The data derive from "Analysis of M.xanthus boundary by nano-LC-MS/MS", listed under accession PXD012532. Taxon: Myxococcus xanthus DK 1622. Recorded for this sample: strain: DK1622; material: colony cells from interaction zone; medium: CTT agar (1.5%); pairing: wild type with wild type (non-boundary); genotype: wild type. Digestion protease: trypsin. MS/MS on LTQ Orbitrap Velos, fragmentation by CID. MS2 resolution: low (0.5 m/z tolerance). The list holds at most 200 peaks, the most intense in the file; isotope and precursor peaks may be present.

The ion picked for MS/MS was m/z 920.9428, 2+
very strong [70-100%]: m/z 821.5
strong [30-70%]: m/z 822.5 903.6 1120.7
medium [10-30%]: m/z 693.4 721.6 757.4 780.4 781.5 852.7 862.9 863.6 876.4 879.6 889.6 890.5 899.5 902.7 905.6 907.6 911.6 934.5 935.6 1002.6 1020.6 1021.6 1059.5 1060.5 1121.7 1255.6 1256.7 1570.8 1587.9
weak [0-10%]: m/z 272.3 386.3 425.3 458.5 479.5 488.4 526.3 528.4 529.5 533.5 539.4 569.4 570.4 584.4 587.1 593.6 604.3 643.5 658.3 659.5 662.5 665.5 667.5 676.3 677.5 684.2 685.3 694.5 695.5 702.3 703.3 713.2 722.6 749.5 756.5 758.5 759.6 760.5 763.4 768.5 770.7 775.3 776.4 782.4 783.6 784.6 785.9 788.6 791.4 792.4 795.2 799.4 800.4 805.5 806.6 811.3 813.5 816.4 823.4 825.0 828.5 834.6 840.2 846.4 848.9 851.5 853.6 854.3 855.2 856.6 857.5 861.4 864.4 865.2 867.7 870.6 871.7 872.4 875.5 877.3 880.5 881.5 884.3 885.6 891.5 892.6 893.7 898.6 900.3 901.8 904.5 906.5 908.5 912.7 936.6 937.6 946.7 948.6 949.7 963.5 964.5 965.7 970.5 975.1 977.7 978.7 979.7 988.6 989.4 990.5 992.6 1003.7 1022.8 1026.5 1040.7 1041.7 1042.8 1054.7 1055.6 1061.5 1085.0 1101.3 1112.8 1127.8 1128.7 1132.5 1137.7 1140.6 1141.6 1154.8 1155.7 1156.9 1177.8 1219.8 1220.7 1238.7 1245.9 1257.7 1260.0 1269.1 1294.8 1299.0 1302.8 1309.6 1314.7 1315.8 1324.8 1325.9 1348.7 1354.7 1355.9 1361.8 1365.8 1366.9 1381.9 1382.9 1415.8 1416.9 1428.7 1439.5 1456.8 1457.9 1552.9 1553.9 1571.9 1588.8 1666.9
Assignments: 425.3 (y3 +SYR), 667.5 (y5 +QN), 821.5 (y7 +PG), 934.5 (y8 +L), 1120.7 (y9 +W), 1219.8 (y10 +V), 1348.7 (y11 +E), 907.6 (b7), 1020.6 (b8 +L), 889.6 (b7-18), 1002.6 (b8-18), 693.4 (a6), 822.5 (y7 13C), 908.5 (b7 13C), 1003.7 (b8-18 13C), 1021.6 (b8 13C), 1121.7 (y9 13C), 1220.7 (y10 13C)
Proposed sequence: TYDIEVWLPGQNSYR, probability 0.90
Molecular formula: C84H121N21O26
Theoretical neutral mass: 1839.8792 Da
Share of listed intensity explained: 23%
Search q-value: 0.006
From protein: Serine--tRNA ligase (serS, Q1DAZ4)
Protein's organism: Myxococcus xanthus